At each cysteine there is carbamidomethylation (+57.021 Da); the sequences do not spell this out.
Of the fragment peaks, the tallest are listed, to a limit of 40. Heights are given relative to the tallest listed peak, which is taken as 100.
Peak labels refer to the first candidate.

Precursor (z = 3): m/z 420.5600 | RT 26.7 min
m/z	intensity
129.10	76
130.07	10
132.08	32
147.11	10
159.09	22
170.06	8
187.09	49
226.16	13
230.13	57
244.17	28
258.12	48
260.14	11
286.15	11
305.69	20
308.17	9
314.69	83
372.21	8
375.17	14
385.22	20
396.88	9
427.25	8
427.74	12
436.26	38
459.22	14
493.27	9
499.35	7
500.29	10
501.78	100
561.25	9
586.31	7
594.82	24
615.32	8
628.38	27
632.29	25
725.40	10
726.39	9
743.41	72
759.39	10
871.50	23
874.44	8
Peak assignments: 147.11 y1, 244.17 y2, 628.38 y5, 314.69 y5(2+), 743.41 y6, 372.21 y6(2+), 871.50 y7, 436.26 y7(2+), 501.78 y8(2+), 594.82 y9(2+), 396.88 y9(3+), 258.12 b2, 632.29 b5, 459.22 b7(2+), 129.10 y1-18, 226.16 y2-18, 305.69 y5-18(2+), 725.40 y6-18, 427.25 y7-18(2+), 427.74 y7-17(2+), 586.31 y9-17(2+), 230.13 a2, 260.14 internal MK, 286.15 internal ER, 375.17 internal MKD, 385.22 internal ERV, 561.25 internal WMKD, 159.09 W immonium
Call: AWMKDERVPK
Conf.: confident
Formula: C56H90N16O15S; Theoretical neutral mass: 1258.6492 Da; Error: +7.1 ppm; Matched intensity: 82%; Bond coverage: 8 of 9; Protein's organism: Homo sapiens; Order not shown by the fragments: E6-R7

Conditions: Organism of origin: Homo sapiens. Digestion was done with trypsin. Fragmentation technique: HCD.